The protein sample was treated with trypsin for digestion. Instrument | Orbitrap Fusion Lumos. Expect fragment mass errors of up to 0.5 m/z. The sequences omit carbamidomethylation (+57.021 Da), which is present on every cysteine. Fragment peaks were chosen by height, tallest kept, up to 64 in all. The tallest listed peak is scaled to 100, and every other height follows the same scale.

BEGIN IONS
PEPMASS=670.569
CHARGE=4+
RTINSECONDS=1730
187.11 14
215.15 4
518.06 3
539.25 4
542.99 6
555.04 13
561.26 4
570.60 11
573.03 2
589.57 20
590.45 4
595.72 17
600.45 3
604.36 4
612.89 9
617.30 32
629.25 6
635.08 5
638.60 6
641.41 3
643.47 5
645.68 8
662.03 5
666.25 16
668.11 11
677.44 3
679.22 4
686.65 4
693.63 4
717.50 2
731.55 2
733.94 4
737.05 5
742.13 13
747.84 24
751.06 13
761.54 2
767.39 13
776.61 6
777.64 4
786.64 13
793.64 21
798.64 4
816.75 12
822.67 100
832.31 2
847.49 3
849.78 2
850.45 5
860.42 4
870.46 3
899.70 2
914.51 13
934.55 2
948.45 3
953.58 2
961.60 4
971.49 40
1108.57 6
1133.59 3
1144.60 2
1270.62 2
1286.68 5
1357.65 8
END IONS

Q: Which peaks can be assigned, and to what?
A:
- y4, 539.25
- y6, 767.39
- y7, 914.51
- y8, 971.49
- y9, 1108.57
- y9(2+), 555.04
- y14(2+), 798.64
- y17(2+), 961.60
- y19(3+), 747.84
- y20(3+), 793.64
- y21(3+), 822.67
- b2, 215.15
- b13(2+), 751.06
- b14(2+), 786.64
- b15(3+), 570.60
- b16(3+), 589.57
- b12-H2O(2+), 677.44
- a2, 187.11
- y13(2+) or b13-H2O(2+), 742.13
- y21-H2O(3+) or y21-NH3(3+), 816.75
- precursor-H2O(4+), 666.25

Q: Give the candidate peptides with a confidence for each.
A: TLSHYRPNDLSSEAHGFVENSYR
Assignment confidence: 99%
Alternative assignments: none

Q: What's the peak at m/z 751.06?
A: The ion at m/z 751.06 is b13(2+), corresponding to the first 13 residues (TLSHYRPNDLSSE), charge 2+.

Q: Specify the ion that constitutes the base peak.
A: Peak at m/z 822.67, assigned y21(3+): the last 21 residues (SHYRPNDLSSEAHGFVENSYR), charge 3+.